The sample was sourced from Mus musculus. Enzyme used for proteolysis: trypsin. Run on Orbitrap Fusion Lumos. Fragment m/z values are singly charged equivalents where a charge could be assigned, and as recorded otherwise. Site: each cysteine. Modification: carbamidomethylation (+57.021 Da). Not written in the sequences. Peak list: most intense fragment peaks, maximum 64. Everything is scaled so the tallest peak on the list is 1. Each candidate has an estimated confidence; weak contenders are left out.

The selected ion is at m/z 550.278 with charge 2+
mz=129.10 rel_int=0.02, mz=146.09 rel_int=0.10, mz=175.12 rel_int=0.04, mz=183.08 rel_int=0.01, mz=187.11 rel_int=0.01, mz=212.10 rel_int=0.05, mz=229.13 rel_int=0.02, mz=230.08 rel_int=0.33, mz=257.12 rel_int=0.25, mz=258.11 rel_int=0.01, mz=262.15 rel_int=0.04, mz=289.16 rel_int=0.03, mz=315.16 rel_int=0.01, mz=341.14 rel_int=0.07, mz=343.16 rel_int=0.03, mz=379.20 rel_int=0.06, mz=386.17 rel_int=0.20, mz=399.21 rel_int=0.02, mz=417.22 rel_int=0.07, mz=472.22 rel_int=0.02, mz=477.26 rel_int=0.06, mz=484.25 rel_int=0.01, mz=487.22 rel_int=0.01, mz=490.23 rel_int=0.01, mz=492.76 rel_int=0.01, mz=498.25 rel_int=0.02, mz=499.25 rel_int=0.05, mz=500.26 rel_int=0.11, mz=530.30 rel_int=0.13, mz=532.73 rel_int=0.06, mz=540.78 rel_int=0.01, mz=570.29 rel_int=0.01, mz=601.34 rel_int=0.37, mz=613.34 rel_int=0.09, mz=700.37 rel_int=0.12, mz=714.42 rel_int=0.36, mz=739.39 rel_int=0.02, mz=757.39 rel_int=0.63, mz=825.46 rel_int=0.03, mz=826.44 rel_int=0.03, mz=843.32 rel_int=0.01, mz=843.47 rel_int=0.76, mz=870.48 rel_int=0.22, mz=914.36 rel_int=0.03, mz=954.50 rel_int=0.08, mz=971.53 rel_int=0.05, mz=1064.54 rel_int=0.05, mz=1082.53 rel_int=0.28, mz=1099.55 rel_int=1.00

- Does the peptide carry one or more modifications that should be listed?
  No modification to report.

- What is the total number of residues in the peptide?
  Peptide length = 10 residues.

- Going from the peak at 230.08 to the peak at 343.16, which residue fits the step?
  The distance between the peaks is 113.08, which fits the residue mass of leucine or isoleucine (L/I), 113.08.

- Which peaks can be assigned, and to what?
  y1 at 175.12; b2 at 230.08; y2 at 262.15; a3 at 315.16; b3 at 343.16; y7 2+ at 379.20; y3 at 399.21; y9-NH3 2+ at 484.25; b5 at 487.22; y9 2+ at 492.76; y4 at 500.26; y5 at 613.34; y6 at 700.37; y7-H2O at 739.39; y7 at 757.39; y8 at 870.48; precursor at 1099.55

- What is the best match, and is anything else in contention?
  DNLGSLTHSR - secure, 99%

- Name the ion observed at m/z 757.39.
  Ion: y7. m/z: 757.39. Corresponds to the last 7 residues (GSLTHSR), charge 1+.